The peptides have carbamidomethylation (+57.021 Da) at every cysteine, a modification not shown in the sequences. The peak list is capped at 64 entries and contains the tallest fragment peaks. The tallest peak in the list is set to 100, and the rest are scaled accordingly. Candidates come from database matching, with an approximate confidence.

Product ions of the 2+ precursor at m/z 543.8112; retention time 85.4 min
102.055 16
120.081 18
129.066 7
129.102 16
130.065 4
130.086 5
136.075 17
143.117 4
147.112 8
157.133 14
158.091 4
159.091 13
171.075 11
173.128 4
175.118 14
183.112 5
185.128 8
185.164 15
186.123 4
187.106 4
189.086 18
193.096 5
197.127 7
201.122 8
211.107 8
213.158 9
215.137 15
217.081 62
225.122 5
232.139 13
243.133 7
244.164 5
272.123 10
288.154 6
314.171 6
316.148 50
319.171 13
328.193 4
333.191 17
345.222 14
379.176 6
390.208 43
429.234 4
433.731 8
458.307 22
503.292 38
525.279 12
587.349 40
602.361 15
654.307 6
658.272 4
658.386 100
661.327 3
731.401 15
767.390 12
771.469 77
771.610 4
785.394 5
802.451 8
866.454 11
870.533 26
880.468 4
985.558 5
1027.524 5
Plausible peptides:
- TDVLAEIIGR: secure, 99%
Mods: none
Formula: C47H83N13O16
Precursor error: -0.2 ppm
From protein: Phosphosulfolactate synthase (AXG93_1761s1010, A0A176W3B5)
Organism: Marchantia polymorpha
Assignments: E immonium = 102.055 | internal-LA-CO = 157.133 | y1-NH3+ = 158.091 | y1+ = 175.118 | internal-LA = 185.128 | internal-VL-CO = 185.164 | a2+ = 189.086 | internal-VL = 213.158 | b2+ = 217.081 | y2+ = 232.139 | a3+ = 288.154 | internal-LAE = 314.171 | b3+ = 316.148 | y3-NH3+ = 328.193 | y3+ = 345.222 | b4+ = 429.234 | y4+ = 458.307 | y5+ = 587.349 | y6+ = 658.386 | y7+ = 771.469 | y8+ = 870.533 | y9+ = 985.558
Probable second peptide in the scan: ELEGKDILEVLASGR, 3+, precursor 543.63. Ions: b2+ = 243.133 | y3+ = 319.171 | y4+ = 390.208 | y5+ = 503.292 | y6+ = 602.361 | y7+ = 731.401 | b9+ = 1027.524

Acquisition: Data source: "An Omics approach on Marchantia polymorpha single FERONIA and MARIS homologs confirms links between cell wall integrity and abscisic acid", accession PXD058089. Species: Marchantia polymorpha. The sample: run type: fraction series; material: thallus with rhizoids; pooled conditions: Tak-1, Tak-2, Mpfer-1, Mpmri-1; extract: strong cation exchange fractionation; fraction: SCX fraction 8. The peptides come from proteins digested with trypsin. Instrument: Q Exactive Plus; fragmentation: HCD.